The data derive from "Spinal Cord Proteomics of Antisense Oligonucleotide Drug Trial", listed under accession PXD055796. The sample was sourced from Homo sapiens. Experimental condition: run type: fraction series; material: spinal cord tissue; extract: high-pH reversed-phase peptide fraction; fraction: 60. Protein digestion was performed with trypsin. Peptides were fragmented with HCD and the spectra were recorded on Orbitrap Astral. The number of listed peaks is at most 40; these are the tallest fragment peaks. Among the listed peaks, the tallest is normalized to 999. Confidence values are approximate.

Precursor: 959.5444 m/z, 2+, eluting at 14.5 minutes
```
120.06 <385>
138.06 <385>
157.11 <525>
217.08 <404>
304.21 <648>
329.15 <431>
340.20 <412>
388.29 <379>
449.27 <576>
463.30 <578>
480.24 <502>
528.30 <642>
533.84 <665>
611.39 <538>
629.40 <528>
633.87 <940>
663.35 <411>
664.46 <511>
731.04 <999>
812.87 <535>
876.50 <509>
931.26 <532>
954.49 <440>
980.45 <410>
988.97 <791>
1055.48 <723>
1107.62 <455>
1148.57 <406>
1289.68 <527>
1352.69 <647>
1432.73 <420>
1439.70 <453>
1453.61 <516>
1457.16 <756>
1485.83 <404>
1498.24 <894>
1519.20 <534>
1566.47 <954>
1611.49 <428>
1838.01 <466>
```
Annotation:
m/z 157.11: y1-H2O
m/z 611.39: y5-H2O
m/z 629.40: y5
m/z 1289.68: b9
m/z 1485.83: y13
Call: [TMTpro]-QAEESVLIDILEVR (60%)